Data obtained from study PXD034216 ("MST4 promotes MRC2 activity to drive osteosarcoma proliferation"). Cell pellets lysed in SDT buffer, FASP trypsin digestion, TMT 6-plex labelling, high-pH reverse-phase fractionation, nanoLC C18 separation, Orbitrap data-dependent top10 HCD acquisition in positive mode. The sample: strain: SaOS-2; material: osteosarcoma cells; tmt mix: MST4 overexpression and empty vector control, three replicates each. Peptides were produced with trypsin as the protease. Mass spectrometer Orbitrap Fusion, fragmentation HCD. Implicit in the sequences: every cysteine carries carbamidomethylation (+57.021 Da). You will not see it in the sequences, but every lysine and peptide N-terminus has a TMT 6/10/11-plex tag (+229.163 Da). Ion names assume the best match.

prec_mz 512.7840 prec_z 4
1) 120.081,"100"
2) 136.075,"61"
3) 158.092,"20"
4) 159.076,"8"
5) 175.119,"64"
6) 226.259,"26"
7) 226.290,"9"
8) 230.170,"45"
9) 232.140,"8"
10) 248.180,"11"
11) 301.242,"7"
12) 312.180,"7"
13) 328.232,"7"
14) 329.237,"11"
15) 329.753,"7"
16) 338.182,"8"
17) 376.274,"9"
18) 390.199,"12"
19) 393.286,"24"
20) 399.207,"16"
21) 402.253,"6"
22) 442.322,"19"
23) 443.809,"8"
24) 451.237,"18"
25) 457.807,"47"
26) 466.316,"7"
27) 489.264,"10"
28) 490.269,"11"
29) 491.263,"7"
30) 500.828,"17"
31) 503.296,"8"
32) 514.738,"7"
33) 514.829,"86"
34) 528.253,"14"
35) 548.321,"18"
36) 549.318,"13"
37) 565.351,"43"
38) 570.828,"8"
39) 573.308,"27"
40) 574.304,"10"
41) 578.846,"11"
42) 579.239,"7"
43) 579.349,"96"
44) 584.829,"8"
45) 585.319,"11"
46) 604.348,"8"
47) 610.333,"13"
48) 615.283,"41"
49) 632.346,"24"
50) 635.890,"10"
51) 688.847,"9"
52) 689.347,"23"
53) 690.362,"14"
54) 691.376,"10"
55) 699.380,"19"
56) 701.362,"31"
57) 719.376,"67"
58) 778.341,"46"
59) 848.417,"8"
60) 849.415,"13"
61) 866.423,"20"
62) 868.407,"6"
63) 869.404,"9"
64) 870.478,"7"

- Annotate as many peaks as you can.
  y(1) +R at 175.119; y(2) +H at 312.180; y(3) +S at 399.207; y(4) +E at 528.253; y(5) +S at 615.283; y(6) +Y at 778.341; b(3)++ +KVV at 393.286; b(4)++ +E at 457.807; b(5)++ +N at 514.829; b(6)++ +E at 579.349; b(7)++ +I at 635.890; y(1)-NH3 at 158.092; Y immonium at 136.075; tag ion at 230.170

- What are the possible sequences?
  KVVENEIYSESHR [0.99]